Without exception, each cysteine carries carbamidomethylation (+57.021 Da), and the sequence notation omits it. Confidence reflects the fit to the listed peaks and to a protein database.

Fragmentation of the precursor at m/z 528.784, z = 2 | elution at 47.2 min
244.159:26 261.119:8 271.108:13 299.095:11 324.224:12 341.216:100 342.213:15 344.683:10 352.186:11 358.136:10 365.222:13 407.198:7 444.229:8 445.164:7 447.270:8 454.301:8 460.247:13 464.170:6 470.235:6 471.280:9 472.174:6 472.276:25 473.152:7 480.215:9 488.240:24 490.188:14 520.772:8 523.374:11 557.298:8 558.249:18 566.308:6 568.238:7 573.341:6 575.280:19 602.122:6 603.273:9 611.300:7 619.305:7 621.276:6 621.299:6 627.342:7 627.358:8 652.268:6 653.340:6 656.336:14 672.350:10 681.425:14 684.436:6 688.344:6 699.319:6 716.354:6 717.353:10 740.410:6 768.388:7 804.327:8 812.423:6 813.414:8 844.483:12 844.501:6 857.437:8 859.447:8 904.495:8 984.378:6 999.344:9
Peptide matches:
1. DPYNILPPK 99%
Calculated mass: 1055.5651 Da; Cleavages seen: 7 of 8; Measured neutral mass: 1055.553 Da; Specificity: one end was not made by the enzyme; Order not fixed by the main ion series: P8-K9
Assignments: 324.224 is internal ILP; 341.216 is y3; 358.136 is b3-18; 454.301 is y4; 471.280 is y8^2; 472.174 is b4-18; 490.188 is b4; 575.280 is a5; 603.273 is b5; 681.425 is y6; 699.319 is b6-17; 716.354 is b6; 813.414 is b7; 844.501 is y7

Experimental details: Conditions of this sample: organism: Macaca fascicularis; material: sperm. The protein sample was treated with trypsin for digestion. Mass spectrometer used: timsTOF Pro.